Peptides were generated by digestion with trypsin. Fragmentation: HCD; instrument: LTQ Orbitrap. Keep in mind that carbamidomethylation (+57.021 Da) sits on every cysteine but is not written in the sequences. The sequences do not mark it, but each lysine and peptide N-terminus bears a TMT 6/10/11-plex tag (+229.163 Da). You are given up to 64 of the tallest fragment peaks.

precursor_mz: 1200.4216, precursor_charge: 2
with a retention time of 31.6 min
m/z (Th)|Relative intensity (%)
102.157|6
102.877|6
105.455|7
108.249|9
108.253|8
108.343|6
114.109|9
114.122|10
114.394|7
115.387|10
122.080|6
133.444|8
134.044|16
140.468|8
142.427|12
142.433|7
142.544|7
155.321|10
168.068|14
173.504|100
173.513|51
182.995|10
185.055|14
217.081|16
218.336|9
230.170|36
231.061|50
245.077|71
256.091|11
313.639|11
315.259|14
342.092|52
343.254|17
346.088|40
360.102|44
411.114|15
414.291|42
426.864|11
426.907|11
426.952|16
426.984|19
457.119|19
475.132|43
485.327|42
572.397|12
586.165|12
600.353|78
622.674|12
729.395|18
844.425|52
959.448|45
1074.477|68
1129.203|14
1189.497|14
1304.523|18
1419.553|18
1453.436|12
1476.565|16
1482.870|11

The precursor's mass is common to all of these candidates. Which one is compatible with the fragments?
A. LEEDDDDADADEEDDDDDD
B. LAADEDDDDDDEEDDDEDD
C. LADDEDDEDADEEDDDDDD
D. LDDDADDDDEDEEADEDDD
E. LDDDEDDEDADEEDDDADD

B = LAADEDDDDDDEEDDDEDD. Matched ions (b and y): 2 for A, 12 for B, 3 for C, 2 for D and 2 for E.

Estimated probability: 99%
Peak assignments:
| m/z | ion |
|---|---|
| 134.044 | y1+ |
| 343.254 | b1+ |
| 414.291 | b2+ |
| 485.327 | b3+ |
| 600.353 | b4+ |
| 729.395 | b5+ |
| 844.425 | b6+ |
| 959.448 | b7+ |
| 1074.477 | b8+ |
| 1189.497 | b9+ |
| 1304.523 | b10+ |
| 1419.553 | b11+ |
| 231.061 | y2-H2O+ |
| 360.102 | y3-H2O+ |
| 475.132 | y4-H2O+ |
| 315.259 | a1+ |
| 217.081 | int(DE-CO) |
| 245.077 | int(DE) |
| 346.088 | int(DDD) |
| 230.170 | tag ion |